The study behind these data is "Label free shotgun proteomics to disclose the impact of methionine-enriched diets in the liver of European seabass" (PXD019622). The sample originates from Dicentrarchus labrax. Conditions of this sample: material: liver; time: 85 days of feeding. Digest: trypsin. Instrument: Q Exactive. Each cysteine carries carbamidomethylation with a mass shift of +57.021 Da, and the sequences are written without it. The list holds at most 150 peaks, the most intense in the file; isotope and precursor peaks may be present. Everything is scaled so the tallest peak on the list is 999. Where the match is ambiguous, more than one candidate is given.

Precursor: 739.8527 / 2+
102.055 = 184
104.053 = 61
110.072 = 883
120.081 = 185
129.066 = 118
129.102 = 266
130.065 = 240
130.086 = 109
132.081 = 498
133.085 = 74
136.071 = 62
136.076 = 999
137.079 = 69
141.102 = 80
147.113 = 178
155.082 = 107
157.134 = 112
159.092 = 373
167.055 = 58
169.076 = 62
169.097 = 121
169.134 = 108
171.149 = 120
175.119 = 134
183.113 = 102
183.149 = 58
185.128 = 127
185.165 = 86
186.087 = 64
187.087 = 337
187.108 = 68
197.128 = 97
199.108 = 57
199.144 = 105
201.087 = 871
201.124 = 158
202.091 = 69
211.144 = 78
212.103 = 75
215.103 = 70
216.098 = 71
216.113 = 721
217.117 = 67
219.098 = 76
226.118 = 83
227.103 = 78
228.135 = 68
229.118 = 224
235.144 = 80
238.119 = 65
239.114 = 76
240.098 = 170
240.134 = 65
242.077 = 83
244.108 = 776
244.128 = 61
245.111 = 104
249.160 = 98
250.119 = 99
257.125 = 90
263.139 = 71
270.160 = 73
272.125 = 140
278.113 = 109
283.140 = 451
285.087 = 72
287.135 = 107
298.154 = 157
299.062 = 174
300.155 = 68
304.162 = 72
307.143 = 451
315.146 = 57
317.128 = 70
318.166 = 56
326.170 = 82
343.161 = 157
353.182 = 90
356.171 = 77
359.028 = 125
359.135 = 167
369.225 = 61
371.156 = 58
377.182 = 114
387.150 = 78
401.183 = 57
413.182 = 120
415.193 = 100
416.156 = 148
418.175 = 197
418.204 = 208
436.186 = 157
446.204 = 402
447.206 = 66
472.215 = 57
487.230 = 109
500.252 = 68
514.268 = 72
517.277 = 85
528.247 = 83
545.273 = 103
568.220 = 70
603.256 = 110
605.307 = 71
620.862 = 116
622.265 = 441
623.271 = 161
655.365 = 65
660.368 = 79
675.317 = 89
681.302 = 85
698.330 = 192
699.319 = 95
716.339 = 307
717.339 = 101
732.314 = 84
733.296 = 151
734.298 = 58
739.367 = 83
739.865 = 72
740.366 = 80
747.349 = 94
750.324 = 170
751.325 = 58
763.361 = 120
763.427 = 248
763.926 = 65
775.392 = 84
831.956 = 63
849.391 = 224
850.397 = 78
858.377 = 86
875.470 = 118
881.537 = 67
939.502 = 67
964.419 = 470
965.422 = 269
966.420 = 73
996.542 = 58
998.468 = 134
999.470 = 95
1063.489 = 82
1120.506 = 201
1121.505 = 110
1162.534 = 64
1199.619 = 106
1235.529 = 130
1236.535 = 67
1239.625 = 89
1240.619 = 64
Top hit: TGQQGMLPANYVEA
Estimated probability: 80%
Also possible: something else (prob. 20%)
Measured neutral mass: 1477.691 Da
Peak labels: 102.055 (imm(E)); 104.053 (imm(M)); 136.076 (imm(Y)); 137.079 (imm(Y) isotope); 201.087 (y2-H2O); 202.091 (y2-H2O isotope); 219.098 (y2); 287.135 (b3); 300.155 (y3-H2O); 318.166 (y3); 415.193 (b4); 472.215 (b5); 603.256 (b6); 698.330 (b7-H2O); 699.319 (b7-NH3); 716.339 (b7); 717.339 (b7 isotope); 763.361 (y7); 998.468 (b10); 999.470 (b10 isotope)